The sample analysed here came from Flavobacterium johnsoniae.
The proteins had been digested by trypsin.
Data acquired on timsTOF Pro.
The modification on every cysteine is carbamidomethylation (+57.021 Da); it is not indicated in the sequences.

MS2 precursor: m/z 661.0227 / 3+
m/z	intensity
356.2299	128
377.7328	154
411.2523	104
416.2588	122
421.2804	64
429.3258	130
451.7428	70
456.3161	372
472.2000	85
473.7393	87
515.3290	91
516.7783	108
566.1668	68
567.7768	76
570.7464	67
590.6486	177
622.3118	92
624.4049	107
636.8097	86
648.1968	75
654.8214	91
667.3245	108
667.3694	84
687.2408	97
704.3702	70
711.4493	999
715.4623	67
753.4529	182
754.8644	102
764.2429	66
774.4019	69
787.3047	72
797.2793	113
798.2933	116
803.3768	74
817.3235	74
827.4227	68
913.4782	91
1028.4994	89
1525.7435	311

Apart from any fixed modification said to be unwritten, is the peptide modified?
None.

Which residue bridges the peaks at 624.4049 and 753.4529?
The gap equals 129.0480 and corresponds to glutamate (E), which has a residue mass of 129.0426.

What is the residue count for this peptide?
Residue count: 17.

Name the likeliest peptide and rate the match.
KITLPAECDNQPVVQIR (0.99)

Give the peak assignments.
356.2299 is y6²⁺, 416.2588 is y3, 456.3161 is b4, 515.3290 is y4, 624.4049 is b6, 687.2408 is internal-PAECDN, 711.4493 is y6, 753.4529 is b7, 754.8644 is y13-NH3²⁺, 774.4019 is b14-H2O²⁺, 913.4782 is b8, 1028.4994 is b9, 1525.7435 is y13

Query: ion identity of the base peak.
The ion y6 gives the peak at m/z 711.4493; it corresponds to the last 6 residues (PVVQIR), charge 1+.

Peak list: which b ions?
b4, b6, b7, b8 and b9.